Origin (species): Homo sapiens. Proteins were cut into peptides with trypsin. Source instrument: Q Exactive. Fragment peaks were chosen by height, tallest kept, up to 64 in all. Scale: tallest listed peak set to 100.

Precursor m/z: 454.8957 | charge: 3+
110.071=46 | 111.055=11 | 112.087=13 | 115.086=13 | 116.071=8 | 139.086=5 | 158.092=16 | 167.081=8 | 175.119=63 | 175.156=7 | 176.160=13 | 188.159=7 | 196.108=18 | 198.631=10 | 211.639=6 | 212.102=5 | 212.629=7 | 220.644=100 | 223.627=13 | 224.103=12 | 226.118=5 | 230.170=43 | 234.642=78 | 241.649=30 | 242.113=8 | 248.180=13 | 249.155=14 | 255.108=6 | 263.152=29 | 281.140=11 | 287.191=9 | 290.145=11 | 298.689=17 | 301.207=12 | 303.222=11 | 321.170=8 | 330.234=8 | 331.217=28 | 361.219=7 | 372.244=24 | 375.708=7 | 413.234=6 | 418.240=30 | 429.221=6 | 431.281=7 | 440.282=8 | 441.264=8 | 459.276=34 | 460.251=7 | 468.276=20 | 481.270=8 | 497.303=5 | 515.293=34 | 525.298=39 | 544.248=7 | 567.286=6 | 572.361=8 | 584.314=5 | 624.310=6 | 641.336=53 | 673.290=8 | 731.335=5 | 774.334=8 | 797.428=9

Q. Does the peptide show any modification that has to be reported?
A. Yes, the peptide has a TMT 6/10/11-plex tag on the N-terminus and phosphorylation on S6.

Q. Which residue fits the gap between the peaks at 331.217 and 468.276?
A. The spacing comes out at 137.059. That corresponds to histidine (H), residue mass 137.059.

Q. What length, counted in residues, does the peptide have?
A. A total of 11 residues.

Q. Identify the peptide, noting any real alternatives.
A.
1) [TMT6plex]-THGVGS[Phospho]PGSVR - 99%

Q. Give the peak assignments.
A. H immonium = 110.071, R-NH3 immonium = 112.087, y1-NH3 = 158.092, y1 = 175.119, internal-PGS-H2O = 224.103, whole tag = 230.170, b2^2 = 234.642, internal-PGS = 242.113, b3^2 = 263.152, a1 = 303.222, y7-H3PO4^2 = 321.170, b1 = 331.217, y3 = 361.219, b6-H3PO4^2 = 375.708, y4 = 418.240, a2 = 440.282, b2 = 468.276, a3 = 497.303, y5 = 515.293, b3 = 525.298, y6-H3PO4 = 584.314, y7-H3PO4 = 641.336, y9-H3PO4 = 797.428

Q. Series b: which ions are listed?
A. b1, b2 and b3.